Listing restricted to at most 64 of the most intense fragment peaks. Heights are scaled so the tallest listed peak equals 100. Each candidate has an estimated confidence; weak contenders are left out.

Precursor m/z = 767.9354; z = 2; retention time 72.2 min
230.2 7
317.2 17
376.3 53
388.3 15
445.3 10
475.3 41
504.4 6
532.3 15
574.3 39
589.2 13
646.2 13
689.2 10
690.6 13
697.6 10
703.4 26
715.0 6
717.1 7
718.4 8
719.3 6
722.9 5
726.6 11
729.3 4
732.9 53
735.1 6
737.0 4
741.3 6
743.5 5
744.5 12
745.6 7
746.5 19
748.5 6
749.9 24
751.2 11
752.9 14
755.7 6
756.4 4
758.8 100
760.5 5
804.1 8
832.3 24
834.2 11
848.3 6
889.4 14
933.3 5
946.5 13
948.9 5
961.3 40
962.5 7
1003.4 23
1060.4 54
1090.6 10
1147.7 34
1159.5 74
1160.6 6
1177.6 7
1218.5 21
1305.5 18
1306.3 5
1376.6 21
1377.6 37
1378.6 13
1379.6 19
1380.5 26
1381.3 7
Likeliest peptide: (tmt)-SAGSGGWEVVK(tmt) - almost certain, 99%
Calculated monoisotopic mass: 1533.8557 Da
Precursor error: +0.4 ppm
Matched intensity: 59%
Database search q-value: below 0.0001
Organism: Mus musculus
Precursor neutral mass: 1533.856 Da
Annotated peaks:
m/z 317.2: b1
m/z 376.3: y1
m/z 388.3: b2
m/z 445.3: b3
m/z 475.3: y2
m/z 504.4: a4
m/z 532.3: b4
m/z 574.3: y3
m/z 589.2: b5
m/z 646.2: b6
m/z 703.4: y4
m/z 758.8: precursor-H2O²⁺
m/z 832.3: b7
m/z 889.4: y5
m/z 946.5: y6
m/z 961.3: b8
m/z 1003.4: y7
m/z 1060.4: b9
m/z 1090.6: y8
m/z 1147.7: y9
m/z 1159.5: b10
m/z 1160.6: b10 iso1
m/z 1218.5: y10

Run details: Organism(s): Mus musculus. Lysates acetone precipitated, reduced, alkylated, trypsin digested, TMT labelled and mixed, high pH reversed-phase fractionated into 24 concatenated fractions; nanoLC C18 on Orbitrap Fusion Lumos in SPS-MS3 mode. The digest was prepared with trypsin. These are CID spectra. The fragment scans are low resolution (about ±0.5 m/z).